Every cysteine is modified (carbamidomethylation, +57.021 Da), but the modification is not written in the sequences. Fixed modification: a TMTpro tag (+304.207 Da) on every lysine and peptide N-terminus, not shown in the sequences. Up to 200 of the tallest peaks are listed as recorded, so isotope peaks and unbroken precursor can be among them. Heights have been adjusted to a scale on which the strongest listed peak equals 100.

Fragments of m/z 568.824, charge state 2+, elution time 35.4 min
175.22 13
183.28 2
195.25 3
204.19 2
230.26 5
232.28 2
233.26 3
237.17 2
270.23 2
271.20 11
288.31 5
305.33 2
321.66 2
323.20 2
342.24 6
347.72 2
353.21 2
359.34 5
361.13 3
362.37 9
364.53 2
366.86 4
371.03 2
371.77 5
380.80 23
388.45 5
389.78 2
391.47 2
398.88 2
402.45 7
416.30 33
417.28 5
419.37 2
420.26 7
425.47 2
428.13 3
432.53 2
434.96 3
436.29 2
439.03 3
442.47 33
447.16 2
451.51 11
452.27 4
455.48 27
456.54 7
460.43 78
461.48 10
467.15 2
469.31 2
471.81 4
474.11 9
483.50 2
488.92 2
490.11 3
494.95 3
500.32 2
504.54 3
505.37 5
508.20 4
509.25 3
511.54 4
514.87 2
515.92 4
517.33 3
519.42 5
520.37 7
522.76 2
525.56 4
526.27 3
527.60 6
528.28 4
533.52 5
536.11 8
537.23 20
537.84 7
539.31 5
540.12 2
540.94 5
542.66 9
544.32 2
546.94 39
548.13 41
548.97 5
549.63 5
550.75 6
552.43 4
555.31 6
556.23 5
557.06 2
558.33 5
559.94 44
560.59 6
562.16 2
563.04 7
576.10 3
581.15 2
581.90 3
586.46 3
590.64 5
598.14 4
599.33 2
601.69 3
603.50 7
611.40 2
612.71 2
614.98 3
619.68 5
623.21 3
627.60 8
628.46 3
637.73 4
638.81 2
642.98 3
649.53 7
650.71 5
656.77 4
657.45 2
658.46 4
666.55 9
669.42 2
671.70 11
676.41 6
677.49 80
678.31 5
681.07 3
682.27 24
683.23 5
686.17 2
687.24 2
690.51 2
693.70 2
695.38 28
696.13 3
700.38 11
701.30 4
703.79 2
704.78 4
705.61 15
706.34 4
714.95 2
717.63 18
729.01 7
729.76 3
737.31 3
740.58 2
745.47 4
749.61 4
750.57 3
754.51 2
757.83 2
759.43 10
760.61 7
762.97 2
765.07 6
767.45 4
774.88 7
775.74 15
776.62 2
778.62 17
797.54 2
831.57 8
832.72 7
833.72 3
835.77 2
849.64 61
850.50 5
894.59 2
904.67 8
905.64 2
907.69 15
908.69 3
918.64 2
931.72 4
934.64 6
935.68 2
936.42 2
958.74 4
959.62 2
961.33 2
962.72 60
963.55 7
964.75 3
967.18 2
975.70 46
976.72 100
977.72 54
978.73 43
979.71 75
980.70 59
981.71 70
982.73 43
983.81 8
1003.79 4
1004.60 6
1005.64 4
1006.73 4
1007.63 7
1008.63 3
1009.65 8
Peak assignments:
y1 175.22
y2-NH3 271.20
y2 288.31
y3 359.34
b1 362.37
y4 460.43
y4 M+1 461.48
parent-H2O(2+) 559.94
a3 649.53
b3 677.49
b3 M+1 678.31
y6 775.74
y6 M+1 776.62
b4 778.62
b5 849.64
b5 M+1 850.50
b6 962.72
b6 M+1 963.55
Suggested sequence: GWETAIR (highly likely)
Modifications: only the fixed ones | Intensity explained: 23% | Bond coverage: 5 of 6 | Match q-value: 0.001 | Source protein: Serine/threonine-protein kinase D2 (PRKD2, Q9BZL6) | Protein positions: 499-505 | Organism: Homo sapiens | Stretches of unproven order: W2-E3

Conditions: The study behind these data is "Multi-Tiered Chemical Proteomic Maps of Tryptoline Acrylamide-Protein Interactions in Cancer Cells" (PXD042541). This sample is of Homo sapiens origin. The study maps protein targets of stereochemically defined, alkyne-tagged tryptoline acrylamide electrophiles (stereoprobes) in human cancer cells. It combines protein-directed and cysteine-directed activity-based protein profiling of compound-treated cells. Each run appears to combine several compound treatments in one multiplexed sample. Experimental condition: strain: Ramos; material: cells. The protease here was trypsin. Fragmentation method: CID. Fragments were measured at unit resolution, so match them within 0.5 m/z.